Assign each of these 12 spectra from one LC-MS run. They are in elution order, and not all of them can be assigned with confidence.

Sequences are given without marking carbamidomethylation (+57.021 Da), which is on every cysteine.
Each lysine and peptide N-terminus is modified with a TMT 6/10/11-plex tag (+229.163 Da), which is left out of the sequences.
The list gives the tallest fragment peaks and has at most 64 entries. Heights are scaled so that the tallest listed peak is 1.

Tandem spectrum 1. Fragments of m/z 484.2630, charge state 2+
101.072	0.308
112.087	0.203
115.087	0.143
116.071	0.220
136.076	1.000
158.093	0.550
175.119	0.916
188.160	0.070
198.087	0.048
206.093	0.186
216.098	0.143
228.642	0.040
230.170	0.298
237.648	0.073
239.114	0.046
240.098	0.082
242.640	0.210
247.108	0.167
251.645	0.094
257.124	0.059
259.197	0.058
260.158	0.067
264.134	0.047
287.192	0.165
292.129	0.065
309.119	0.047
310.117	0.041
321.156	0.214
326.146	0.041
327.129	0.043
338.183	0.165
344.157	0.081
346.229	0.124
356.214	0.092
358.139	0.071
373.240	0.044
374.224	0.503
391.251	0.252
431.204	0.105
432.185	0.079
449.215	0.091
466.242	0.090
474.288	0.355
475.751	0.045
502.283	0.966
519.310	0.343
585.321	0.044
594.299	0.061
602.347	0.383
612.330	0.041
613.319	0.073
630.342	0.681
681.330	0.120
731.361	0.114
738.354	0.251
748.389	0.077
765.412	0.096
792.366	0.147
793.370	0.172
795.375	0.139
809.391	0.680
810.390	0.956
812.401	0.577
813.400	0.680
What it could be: not identified

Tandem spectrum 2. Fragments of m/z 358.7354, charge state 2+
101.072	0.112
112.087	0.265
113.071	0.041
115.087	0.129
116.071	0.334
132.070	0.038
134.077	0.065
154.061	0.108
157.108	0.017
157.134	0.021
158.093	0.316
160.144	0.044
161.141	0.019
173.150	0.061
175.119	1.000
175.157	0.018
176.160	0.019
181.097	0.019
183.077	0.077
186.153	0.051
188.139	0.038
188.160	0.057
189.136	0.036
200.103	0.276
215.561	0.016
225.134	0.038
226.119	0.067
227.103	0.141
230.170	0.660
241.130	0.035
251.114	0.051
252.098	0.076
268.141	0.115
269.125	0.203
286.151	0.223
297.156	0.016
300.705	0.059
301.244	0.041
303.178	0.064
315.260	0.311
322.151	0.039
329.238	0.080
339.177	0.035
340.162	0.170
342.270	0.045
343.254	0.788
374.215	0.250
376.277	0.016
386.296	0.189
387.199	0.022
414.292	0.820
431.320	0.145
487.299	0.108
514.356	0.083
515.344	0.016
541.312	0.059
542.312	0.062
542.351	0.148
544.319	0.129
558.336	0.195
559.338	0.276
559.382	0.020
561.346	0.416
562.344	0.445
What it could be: unidentified

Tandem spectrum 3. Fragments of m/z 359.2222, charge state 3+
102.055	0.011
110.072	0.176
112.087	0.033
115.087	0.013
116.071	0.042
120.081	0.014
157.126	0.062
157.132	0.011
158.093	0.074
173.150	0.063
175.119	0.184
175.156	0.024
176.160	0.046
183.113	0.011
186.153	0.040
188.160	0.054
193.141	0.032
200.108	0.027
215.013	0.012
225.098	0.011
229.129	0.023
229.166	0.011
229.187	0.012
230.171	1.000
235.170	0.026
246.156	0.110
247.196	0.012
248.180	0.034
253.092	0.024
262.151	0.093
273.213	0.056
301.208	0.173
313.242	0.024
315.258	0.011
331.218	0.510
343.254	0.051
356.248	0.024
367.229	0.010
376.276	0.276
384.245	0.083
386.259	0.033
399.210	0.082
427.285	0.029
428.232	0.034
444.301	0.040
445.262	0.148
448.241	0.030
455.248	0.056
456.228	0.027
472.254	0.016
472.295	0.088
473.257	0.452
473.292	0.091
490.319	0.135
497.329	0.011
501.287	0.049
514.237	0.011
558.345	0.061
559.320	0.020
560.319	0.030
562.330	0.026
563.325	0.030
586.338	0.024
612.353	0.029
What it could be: no peptide assigned

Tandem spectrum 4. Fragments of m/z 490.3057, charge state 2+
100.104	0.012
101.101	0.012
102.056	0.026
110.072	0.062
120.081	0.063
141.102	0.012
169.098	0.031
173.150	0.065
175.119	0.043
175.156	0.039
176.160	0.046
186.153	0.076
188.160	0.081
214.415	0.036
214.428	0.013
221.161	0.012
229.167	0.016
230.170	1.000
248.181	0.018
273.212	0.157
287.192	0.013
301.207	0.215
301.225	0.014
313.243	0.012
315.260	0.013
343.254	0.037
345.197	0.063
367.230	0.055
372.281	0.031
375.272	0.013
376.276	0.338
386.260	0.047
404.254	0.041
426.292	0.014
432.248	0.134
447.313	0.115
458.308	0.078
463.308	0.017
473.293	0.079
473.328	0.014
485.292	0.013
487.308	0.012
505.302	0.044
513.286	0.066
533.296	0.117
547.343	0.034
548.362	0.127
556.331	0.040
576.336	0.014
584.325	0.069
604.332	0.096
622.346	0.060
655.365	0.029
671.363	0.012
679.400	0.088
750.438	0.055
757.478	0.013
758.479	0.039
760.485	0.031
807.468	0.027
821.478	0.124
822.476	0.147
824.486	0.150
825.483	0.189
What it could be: unassigned

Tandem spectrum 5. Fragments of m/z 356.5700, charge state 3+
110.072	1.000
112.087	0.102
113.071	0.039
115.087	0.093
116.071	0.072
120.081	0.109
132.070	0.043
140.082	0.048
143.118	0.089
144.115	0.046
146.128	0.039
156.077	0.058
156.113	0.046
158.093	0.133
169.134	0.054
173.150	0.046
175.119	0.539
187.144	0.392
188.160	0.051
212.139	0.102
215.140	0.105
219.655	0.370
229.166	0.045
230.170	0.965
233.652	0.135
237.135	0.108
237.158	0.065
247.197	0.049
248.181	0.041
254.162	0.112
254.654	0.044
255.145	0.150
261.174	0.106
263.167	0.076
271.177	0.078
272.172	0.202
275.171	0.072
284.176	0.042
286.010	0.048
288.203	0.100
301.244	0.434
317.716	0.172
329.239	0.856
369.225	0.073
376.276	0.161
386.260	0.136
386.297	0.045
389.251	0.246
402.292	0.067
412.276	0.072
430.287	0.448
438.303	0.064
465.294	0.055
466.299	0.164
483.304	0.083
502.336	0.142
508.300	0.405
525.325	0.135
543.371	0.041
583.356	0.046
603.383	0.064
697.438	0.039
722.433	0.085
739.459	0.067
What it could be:
- VTIPRPR, 80%
Fragment ions:
y1: 175.119
y2: 272.172
y4: 525.325
y4 2+: 263.167
y6: 739.459
b1: 329.239
b2: 430.287
b3: 543.371
y1-NH3: 158.093
y2-H2O: 254.162
y2-NH3: 255.145
y4-NH3: 508.300
y4-NH3 2+: 254.654
y6-NH3: 722.433
b2-H2O: 412.276
a1: 301.244
a2: 402.292
imm. R-NH3: 112.087
tag ion: 230.170

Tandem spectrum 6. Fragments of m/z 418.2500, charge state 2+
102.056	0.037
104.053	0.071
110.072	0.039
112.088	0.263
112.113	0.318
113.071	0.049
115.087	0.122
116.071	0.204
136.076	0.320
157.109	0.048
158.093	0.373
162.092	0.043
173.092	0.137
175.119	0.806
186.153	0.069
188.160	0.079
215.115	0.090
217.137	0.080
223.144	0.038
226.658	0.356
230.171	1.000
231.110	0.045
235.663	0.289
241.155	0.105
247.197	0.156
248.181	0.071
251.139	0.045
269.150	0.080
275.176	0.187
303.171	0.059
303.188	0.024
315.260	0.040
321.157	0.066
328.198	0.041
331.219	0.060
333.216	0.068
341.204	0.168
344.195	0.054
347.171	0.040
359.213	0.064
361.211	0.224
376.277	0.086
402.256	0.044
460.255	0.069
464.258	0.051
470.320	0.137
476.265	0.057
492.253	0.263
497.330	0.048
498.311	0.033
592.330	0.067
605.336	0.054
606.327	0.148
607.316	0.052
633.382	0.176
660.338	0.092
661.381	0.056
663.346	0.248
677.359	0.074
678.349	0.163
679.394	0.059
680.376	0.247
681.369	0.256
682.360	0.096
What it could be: unassigned

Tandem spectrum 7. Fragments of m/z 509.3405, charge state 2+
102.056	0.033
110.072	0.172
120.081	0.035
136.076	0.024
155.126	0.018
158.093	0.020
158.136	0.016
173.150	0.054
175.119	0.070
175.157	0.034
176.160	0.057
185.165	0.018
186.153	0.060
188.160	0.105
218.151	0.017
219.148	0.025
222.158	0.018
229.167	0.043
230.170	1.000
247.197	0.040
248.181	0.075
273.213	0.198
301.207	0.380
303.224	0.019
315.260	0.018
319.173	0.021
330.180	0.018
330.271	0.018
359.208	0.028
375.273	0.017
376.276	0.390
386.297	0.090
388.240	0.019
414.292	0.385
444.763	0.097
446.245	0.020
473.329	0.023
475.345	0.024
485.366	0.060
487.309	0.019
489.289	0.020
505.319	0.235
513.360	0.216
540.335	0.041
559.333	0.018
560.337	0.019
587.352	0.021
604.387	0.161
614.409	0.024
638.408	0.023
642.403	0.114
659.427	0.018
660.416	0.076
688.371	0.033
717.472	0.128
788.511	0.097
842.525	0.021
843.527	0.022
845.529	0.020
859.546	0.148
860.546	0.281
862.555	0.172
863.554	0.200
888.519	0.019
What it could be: unidentified

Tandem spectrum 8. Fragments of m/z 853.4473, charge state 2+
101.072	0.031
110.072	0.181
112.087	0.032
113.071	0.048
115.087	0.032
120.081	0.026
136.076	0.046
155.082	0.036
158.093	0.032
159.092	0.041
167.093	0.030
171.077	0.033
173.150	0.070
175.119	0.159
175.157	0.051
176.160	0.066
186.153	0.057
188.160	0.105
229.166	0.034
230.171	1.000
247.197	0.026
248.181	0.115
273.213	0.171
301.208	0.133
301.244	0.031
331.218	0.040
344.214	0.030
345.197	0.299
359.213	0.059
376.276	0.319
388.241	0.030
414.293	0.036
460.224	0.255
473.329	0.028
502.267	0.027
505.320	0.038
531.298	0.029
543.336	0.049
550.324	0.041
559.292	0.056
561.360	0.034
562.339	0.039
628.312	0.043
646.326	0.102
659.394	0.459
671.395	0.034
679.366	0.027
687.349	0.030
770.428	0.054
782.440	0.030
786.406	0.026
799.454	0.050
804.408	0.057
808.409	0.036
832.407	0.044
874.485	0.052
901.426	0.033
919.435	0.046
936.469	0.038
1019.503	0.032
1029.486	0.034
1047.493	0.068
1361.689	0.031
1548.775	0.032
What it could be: no peptide assigned

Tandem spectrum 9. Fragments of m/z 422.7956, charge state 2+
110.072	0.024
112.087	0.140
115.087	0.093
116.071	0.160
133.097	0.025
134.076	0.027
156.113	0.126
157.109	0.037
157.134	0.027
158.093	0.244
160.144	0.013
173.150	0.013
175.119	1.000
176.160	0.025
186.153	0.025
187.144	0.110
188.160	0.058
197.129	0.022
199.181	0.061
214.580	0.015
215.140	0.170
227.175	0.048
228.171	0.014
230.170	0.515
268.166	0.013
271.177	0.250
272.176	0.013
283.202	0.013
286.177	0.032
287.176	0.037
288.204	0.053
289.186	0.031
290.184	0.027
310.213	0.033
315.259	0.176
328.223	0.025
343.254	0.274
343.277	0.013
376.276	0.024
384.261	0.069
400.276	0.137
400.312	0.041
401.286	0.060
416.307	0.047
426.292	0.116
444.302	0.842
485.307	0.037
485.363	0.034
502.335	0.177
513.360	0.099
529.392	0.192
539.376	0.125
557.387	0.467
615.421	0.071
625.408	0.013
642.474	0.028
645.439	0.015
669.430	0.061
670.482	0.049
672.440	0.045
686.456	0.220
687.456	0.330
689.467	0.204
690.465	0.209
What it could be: no peptide assigned

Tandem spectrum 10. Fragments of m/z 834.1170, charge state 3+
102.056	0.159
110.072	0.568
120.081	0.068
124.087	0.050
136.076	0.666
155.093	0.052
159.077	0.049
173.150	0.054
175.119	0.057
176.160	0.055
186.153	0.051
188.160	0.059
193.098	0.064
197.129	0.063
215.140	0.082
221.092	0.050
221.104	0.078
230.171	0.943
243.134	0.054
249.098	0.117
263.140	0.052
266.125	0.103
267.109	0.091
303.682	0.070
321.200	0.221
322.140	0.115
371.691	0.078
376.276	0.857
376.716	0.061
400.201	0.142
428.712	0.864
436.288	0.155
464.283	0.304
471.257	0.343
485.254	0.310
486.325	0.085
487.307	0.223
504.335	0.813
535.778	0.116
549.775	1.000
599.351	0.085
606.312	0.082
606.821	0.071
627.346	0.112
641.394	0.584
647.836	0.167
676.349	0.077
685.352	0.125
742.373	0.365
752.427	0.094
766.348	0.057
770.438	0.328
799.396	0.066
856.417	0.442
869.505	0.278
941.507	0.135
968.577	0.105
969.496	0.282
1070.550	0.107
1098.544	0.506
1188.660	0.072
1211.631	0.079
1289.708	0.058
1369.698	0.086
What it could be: none found

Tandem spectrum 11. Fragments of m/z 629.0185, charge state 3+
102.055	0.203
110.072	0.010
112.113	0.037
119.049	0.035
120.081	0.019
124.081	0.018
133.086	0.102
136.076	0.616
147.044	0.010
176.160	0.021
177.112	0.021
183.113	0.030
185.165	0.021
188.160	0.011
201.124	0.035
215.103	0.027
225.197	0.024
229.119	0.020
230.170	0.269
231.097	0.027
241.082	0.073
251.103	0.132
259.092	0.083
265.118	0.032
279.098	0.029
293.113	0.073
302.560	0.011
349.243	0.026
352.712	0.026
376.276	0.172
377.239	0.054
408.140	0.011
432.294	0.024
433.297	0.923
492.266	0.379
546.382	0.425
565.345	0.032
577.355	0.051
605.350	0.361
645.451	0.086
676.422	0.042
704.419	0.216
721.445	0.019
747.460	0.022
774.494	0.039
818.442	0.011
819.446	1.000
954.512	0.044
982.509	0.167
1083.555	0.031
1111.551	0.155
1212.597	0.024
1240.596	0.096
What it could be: no reliable match

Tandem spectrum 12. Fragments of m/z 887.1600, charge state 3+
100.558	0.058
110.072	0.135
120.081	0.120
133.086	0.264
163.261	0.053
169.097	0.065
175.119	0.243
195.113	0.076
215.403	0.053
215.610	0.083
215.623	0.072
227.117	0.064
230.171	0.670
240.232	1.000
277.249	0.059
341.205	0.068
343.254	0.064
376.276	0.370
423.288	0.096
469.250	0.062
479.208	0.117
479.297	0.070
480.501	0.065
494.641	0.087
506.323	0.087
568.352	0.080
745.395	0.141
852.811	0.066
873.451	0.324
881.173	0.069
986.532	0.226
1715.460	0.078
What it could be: no peptide assigned

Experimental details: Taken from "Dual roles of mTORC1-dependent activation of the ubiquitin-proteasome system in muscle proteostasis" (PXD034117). Sample from Mus musculus. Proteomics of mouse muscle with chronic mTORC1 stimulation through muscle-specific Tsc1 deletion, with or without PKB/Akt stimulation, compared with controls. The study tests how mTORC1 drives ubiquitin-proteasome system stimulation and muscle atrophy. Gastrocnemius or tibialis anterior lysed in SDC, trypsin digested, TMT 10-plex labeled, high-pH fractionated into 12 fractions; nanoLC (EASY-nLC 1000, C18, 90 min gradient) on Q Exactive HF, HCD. Sample conditions: material: skeletal muscle. Proteins were cut into peptides with trypsin. Measured on Q Exactive HF.